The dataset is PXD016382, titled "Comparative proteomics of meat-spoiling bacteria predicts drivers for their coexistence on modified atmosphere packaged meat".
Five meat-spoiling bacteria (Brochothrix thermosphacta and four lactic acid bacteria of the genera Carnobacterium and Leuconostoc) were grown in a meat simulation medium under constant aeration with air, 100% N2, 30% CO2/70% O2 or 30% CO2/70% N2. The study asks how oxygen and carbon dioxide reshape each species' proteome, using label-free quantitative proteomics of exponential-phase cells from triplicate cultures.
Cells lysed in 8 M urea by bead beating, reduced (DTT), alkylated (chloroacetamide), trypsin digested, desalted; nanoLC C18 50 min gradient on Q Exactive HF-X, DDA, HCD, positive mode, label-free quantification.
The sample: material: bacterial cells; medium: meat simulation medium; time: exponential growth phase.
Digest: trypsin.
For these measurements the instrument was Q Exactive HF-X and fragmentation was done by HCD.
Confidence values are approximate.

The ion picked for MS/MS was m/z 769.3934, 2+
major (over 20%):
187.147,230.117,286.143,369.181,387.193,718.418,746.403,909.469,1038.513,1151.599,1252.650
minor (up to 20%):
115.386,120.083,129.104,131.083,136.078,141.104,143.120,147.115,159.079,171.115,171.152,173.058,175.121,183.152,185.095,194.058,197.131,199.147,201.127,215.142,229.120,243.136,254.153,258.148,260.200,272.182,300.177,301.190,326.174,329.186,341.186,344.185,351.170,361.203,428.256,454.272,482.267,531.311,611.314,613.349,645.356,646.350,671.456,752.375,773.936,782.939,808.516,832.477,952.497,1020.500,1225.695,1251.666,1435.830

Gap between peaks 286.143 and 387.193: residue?
They sit 101.050 apart, and that matches threonine (T) (residue mass 101.048).

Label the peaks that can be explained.
175.12 y(1), 361.20 y(2), 531.31 y(4), 645.36 y(5), 746.40 y(6), 909.47 y(7), 1038.51 y(8), 1151.60 y(9), 1252.65 y(10), 173.06 b(2), 286.14 b(3), 387.19 b(4), 1020.50 y(8)-H2O, 369.18 b(4)-H2O, 482.27 b(5)-H2O, 611.31 b(6)-H2O, 258.15 a(3), 143.12 int. GL-CO, 171.12 int. GL, 187.15 int. LT-CO, 197.13 int. LT-H2O, 215.14 int. LT, 243.14 int. IE, 300.18 int. LW, 326.17 int. TIE-H2O, 344.19 int. TIE, 136.08 immonium Y

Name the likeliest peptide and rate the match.
N(deam)GLTIEYTNGLWR (confidence 0.99)

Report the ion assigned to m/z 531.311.
Identity of m/z 531.311: y(4) - the last 4 residues (GLWR), charge 1+.

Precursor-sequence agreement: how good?
The mass error is +9.7 ppm, as the calculated m/z is 769.3859.

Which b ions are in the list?
b2, b3 and b4.

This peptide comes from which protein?
Elongation factor P (efp, A0AB35G1P6, Leuconostoc gelidum), residues 10 to 22; it is shared, with other genes numbering 1.